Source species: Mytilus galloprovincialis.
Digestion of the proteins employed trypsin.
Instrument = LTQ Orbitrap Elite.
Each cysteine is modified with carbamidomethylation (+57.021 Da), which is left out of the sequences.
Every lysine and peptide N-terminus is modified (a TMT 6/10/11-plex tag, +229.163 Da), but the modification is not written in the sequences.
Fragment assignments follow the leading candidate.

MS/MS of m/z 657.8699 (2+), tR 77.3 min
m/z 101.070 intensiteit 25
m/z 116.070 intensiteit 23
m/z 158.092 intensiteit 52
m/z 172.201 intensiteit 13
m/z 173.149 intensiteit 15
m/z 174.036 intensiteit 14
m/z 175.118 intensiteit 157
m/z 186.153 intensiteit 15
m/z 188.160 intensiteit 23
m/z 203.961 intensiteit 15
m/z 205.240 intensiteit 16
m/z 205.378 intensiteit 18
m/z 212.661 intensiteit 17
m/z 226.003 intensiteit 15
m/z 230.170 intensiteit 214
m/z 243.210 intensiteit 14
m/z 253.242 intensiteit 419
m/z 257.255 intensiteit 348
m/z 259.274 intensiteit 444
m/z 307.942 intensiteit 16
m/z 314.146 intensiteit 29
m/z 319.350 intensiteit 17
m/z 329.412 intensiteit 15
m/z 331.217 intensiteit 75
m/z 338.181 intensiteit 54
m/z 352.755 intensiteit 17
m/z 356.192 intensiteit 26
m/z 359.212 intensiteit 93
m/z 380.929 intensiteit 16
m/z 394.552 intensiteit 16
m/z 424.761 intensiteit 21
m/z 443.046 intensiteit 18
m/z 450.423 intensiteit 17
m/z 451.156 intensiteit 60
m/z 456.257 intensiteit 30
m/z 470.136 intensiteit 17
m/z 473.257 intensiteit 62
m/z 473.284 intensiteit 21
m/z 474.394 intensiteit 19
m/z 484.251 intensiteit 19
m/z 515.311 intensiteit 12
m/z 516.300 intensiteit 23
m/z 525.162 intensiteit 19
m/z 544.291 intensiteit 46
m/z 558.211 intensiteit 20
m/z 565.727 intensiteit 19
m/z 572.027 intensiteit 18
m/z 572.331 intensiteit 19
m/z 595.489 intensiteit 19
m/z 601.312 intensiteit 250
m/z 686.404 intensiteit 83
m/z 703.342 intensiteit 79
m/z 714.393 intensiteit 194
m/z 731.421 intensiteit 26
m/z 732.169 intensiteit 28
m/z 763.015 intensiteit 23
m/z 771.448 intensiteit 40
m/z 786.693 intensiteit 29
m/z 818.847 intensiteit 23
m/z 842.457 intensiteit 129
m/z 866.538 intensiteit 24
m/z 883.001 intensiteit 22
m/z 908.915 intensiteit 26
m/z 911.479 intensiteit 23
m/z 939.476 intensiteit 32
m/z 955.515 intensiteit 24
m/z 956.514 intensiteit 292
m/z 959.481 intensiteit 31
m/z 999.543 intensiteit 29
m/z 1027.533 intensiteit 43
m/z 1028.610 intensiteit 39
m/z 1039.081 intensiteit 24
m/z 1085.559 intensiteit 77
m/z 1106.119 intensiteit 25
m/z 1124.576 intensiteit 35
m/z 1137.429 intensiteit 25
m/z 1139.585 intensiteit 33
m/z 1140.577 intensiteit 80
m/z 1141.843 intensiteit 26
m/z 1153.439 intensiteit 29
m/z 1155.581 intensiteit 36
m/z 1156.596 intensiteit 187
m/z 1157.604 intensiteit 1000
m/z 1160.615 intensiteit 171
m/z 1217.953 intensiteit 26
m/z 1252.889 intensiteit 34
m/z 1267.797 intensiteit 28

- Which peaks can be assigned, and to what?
  101.070 [Imm-Q], 158.092 [y1-NH3], 175.118 [y1], 230.170 [tag ion], 314.146 [int. QNA], 331.217 [a1], 356.192 [int. LQN], 359.212 [b1], 456.257 [y4-NH3], 473.257 [b2], 473.284 [y4], 516.300 [a3], 544.291 [b3], 601.312 [b4], 686.404 [a5], 714.393 [b5], 771.448 [y7], 842.457 [b6], 939.476 [b7-NH3], 999.543 [a8], 1027.533 [b8]

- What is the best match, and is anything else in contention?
  ENAGLQNALR
Match probability: 99%

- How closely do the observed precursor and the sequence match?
  Referenced to the computed m/z of 657.8700, the error is -0.2 ppm.

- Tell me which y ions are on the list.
  y1, y4 and y7.

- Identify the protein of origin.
  Paramyosin (O96064), residues 426 to 435; the same sequence is also encoded elsewhere (other genes: 1).

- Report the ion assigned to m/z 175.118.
  The annotation at m/z 175.118 is y1, which stands for the last residue (R), charge 1+.